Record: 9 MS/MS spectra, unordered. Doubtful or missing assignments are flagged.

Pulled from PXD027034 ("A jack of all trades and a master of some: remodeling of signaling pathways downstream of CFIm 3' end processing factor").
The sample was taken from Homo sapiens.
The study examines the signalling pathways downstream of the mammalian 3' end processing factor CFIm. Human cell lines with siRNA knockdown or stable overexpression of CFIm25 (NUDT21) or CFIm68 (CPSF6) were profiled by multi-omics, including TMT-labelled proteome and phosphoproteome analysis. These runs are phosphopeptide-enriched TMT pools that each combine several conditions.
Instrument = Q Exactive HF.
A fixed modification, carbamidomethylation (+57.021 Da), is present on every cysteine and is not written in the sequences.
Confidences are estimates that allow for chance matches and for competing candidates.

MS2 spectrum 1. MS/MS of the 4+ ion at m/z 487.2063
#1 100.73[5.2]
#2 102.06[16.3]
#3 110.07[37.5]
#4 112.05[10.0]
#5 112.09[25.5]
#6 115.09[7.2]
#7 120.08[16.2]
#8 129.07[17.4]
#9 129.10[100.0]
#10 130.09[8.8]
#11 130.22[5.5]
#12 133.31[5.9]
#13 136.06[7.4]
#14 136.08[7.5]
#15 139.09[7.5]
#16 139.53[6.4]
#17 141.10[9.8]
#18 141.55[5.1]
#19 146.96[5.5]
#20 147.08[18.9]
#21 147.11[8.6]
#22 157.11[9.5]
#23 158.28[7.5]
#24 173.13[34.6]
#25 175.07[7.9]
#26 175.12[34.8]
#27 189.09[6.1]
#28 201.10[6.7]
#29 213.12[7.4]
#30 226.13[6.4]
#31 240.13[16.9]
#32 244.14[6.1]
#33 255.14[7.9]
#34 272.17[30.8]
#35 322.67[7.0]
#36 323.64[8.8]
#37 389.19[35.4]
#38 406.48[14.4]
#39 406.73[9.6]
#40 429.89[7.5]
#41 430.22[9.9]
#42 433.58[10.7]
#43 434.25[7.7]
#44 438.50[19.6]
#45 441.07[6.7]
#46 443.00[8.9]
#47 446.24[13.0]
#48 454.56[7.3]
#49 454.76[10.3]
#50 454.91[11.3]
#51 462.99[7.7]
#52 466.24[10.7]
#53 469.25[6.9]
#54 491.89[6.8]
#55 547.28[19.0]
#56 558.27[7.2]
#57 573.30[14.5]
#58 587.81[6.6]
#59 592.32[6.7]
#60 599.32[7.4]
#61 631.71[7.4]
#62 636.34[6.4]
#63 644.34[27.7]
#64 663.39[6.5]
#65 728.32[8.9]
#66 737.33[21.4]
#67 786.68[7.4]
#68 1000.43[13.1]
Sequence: not identified

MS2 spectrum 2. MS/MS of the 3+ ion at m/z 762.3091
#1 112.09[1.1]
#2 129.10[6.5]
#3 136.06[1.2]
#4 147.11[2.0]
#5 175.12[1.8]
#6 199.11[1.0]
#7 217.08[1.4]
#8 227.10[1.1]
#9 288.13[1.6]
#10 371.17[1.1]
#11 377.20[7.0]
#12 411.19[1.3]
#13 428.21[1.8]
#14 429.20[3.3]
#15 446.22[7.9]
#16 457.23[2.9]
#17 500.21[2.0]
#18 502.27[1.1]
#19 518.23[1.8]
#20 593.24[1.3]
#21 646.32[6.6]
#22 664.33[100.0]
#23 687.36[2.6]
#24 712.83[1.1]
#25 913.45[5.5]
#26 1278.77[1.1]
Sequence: unidentified

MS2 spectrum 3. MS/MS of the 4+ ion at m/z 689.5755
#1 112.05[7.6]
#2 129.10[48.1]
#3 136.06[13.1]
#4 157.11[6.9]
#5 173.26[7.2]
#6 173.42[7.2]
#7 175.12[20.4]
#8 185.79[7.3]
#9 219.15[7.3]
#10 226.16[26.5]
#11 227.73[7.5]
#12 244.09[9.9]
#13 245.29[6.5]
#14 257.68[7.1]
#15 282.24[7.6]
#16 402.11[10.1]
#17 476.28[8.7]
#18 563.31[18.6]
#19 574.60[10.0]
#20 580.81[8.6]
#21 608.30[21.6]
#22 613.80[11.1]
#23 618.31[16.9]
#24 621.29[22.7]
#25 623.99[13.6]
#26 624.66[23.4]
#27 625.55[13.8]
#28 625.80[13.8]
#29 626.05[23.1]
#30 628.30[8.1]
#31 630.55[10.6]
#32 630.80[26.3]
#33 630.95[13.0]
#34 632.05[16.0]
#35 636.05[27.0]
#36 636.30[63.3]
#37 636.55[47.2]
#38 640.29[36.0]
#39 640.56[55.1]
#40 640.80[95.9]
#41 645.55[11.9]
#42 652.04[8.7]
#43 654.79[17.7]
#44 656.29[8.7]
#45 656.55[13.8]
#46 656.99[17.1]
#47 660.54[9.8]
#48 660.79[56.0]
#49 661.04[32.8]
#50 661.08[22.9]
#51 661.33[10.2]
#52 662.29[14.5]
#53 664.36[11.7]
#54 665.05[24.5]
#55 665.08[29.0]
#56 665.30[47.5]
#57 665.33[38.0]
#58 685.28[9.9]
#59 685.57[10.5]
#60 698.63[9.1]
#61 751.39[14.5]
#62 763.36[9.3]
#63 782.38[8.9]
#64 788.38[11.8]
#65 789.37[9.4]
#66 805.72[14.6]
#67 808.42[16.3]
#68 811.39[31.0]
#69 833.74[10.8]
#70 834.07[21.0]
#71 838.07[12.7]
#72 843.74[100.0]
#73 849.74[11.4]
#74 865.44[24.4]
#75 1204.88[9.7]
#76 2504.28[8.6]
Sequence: unassigned

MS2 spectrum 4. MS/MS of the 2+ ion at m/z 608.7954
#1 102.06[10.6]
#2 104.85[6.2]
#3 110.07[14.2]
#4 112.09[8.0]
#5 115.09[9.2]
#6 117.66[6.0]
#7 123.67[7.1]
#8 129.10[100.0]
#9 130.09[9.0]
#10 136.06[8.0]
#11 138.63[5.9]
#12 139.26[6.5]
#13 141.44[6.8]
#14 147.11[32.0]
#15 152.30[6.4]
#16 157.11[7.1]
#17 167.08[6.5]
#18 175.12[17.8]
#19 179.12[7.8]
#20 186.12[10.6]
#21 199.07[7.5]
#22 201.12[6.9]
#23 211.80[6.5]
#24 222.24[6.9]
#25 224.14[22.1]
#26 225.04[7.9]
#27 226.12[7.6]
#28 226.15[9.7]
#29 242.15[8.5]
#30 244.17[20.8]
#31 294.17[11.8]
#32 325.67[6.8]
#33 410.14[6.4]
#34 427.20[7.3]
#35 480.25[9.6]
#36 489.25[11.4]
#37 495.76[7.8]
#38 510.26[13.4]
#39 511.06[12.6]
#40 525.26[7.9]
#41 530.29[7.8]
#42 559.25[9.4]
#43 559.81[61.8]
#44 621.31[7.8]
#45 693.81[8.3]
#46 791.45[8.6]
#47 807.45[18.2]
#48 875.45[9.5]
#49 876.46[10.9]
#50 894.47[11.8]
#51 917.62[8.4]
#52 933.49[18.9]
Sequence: none found

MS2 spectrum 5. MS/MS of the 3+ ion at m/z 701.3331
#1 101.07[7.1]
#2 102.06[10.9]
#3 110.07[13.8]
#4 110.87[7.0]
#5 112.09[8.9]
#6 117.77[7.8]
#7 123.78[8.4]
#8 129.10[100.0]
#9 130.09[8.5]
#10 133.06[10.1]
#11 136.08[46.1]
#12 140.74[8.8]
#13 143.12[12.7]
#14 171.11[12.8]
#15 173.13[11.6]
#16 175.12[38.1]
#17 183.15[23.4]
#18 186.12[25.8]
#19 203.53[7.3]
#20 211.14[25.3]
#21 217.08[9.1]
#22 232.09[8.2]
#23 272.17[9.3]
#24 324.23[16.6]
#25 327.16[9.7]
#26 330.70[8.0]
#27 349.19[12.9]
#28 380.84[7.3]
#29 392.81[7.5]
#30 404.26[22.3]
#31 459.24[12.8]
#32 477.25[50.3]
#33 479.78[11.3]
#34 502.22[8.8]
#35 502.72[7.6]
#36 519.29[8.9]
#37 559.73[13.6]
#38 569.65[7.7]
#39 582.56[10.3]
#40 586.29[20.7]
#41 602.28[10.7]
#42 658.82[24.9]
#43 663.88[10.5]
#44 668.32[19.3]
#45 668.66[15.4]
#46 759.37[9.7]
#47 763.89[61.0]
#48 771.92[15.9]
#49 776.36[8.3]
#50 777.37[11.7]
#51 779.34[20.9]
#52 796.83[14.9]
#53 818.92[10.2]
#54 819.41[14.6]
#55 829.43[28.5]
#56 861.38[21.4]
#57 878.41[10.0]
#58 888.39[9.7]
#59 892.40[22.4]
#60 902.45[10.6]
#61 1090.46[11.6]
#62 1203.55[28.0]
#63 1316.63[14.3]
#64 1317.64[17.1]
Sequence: unknown

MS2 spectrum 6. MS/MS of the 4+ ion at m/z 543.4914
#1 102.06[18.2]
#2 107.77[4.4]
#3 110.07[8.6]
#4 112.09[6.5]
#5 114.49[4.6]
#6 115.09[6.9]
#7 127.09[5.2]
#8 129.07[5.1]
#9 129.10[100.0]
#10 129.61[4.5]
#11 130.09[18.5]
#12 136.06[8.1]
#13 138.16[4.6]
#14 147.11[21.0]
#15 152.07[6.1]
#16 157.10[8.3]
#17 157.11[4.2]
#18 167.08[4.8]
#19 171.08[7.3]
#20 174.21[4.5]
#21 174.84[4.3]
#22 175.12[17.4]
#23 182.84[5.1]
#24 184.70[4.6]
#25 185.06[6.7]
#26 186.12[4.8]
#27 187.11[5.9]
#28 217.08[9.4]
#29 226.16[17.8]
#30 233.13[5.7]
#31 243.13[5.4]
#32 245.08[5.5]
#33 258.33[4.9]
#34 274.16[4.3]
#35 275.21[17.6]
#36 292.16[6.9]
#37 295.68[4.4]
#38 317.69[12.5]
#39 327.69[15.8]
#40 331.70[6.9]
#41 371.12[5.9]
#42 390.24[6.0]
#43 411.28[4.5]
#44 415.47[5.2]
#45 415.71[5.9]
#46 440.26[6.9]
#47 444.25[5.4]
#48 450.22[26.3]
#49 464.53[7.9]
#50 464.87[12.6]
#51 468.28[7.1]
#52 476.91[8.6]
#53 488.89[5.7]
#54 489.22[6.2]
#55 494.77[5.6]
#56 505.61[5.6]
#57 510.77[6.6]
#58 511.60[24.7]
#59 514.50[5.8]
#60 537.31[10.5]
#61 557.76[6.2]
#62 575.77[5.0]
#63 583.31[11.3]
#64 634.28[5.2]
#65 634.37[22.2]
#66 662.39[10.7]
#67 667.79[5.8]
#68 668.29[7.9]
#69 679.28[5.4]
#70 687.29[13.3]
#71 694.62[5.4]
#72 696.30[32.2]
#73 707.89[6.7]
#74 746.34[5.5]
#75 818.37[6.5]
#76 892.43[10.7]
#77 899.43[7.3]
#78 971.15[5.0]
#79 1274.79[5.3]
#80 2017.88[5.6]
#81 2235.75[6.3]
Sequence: PKIEDVGS[Phospho]DEEDDSGKDKK
Confidence: 99%
Labelled peaks: 102.06 is Imm-E, 129.10 is y1-H2O, 130.09 is y1-NH3, 147.11 is y1, 187.11 is y3-NH3²⁺, 226.16 is b2, 275.21 is y2, 292.16 is b5²⁺, 331.70 is y6²⁺, 390.24 is y3, 468.28 is b4, 575.77 is y10²⁺, 583.31 is b5, 662.39 is y6, 667.79 is y12-H3PO4²⁺, 668.29 is y12-H3PO4²⁺ isotope, 696.30 is y13-H3PO4²⁺, 892.43 is y8

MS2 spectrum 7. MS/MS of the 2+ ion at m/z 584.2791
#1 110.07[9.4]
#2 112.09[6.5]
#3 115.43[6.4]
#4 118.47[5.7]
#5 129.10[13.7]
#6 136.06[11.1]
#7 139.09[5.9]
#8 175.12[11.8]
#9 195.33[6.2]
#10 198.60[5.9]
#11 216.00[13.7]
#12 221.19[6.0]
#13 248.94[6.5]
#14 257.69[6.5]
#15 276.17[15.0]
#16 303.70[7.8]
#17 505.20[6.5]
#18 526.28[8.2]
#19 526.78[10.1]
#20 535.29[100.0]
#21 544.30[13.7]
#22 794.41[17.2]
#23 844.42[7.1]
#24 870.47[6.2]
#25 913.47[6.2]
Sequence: unidentified

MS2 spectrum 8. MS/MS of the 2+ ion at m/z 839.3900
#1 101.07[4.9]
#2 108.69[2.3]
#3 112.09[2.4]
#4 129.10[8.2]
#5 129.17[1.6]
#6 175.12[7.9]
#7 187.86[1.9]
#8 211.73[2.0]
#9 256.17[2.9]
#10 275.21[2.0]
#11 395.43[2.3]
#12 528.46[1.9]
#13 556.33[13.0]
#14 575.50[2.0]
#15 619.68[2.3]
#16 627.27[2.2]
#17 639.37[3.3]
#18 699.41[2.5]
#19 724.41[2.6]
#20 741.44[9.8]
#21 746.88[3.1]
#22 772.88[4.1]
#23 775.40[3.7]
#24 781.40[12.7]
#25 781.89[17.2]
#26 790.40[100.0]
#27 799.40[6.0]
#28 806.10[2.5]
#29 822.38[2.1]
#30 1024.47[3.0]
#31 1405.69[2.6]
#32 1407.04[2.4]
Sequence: unknown

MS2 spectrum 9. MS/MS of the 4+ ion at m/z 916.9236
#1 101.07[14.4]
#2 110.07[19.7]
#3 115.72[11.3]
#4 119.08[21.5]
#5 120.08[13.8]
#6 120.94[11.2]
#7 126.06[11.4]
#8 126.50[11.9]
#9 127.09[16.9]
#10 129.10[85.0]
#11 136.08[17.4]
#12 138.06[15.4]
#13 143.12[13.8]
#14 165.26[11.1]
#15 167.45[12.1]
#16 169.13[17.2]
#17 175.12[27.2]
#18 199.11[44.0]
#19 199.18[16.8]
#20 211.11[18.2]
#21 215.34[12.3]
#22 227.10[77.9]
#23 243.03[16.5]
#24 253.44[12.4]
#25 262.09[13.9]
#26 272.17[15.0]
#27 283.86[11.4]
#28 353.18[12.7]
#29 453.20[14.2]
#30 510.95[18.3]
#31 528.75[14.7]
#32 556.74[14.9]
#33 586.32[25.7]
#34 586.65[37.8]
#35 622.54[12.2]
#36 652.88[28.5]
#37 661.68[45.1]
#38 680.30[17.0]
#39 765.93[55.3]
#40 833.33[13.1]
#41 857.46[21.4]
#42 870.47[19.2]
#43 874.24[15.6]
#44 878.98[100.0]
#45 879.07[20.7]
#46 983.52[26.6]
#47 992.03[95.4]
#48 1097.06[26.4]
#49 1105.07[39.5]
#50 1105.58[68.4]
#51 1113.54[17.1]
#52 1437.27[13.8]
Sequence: not identified